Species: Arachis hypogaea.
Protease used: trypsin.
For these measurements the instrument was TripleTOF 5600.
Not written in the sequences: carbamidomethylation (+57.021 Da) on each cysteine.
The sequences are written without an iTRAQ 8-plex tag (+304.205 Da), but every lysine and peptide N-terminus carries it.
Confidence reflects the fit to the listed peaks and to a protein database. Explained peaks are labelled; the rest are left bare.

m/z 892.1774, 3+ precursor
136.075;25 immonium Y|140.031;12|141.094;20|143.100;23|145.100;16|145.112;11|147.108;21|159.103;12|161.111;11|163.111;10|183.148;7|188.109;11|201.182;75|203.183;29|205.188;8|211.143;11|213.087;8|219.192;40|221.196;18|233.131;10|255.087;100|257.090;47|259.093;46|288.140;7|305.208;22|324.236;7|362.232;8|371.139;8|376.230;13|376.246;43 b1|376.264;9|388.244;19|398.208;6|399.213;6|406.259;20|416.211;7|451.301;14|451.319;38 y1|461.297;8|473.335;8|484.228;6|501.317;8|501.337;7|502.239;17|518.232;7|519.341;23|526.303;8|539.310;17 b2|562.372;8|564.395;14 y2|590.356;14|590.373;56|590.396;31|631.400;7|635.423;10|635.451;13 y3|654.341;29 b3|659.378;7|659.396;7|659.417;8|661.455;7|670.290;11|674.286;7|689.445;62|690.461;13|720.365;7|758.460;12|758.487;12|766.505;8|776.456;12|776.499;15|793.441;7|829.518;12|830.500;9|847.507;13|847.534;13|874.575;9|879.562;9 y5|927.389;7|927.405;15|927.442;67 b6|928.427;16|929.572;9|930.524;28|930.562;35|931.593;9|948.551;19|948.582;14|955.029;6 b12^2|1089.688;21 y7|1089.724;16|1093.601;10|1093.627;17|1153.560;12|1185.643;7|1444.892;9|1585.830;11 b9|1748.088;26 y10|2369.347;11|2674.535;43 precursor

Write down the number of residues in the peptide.
Residue count: 16.

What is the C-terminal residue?
Lysine, K.

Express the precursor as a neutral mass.
Taking the proton mass 1.00728 off the m/z and then multiplying by 3 gives 2673.510 Da.

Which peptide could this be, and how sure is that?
{"AYDGTDPEKPLLMAIK": "very strong, 99%"}

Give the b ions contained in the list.
b1, b2, b3, b6, b9 and b12.

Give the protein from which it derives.
DNA mismatch repair protein MSH3 (Ahy_A09g042475, A0A445BG06), residues 1622 to 1637; number of other genes with the same peptide: 3.